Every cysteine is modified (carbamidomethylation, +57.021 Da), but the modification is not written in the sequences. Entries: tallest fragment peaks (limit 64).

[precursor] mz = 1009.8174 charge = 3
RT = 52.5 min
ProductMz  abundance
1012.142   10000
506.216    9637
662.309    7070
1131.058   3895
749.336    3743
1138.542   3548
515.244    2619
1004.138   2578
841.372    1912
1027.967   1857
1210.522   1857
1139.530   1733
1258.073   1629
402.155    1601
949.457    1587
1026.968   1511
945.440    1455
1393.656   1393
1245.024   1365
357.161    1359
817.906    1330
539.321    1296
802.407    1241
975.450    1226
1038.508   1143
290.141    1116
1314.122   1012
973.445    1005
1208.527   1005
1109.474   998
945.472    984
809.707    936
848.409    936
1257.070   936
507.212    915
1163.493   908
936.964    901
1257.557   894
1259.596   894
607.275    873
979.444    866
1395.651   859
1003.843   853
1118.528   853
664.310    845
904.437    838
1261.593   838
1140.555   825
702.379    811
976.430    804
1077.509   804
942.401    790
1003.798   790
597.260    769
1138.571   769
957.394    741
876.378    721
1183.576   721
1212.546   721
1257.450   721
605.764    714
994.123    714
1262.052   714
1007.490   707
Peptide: unidentified
Measured neutral mass: 3026.430 Da

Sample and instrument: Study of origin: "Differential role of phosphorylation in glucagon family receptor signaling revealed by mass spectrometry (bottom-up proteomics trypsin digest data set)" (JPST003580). Species of origin: Homo sapiens. FreeStyle 293-F lysates; anti-FLAG (or streptavidin) enrichment on AssayMap Bravo; reduction, alkylation, trypsin/Lys-C digest; nanoElute C18 80 min gradient on timsTOF Pro, DDA-PASEF and DIA-PASEF; Mascot search and Skyline quantification. The proteins were cleaved with trypsin.